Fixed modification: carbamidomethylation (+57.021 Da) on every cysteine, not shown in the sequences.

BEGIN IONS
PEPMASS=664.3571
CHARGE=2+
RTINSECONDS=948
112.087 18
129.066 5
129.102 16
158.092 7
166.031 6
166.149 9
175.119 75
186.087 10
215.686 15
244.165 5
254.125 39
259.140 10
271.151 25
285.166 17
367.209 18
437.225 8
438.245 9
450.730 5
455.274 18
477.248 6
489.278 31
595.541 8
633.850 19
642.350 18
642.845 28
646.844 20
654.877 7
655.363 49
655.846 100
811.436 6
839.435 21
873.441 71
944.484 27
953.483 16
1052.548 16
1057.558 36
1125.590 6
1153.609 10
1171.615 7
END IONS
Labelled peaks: y1 +R at 175.119, y5 at 489.278, y9 at 873.441, y9^2 at 437.225, y10 +A at 944.484, y11 +L at 1057.558, b2 +NR at 271.151, b4 +LA at 455.274, b8 at 839.435, b10 +GG at 953.483, b10^2 at 477.248, b11 +V at 1052.548, b12 +T at 1153.609, y1-NH3 at 158.092, y2-NH3 at 259.140, b2-NH3 at 254.125, b3-NH3 at 367.209, b4-NH3 at 438.245, p-H2O^2 at 655.363, p-NH3^2 at 655.846, imm. R-NH3 at 112.087
Best hit: NRLAPGTEGGVTR [99%]
Modifications: none
Chemical formula: C54H94N20O19
Theoretical neutral mass: 1326.7004 Da
Precursor error: -0.6 ppm
Share of listed intensity explained: 75%
Bond coverage: 7 of 12
Protein: Aconitate hydratase A (acnA, Q0RP21)
Location: 769-781
Protein's organism: Frankia alni
Residues whose order the peaks leave open: N1-R2, P5-E8

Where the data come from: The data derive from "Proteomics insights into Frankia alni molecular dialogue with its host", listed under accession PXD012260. The biological source of the sample is Frankia alni ACN14a. Sample conditions: strain: ACN14a. Proteins were cut into peptides with trypsin. The peptides were measured on Q Exactive.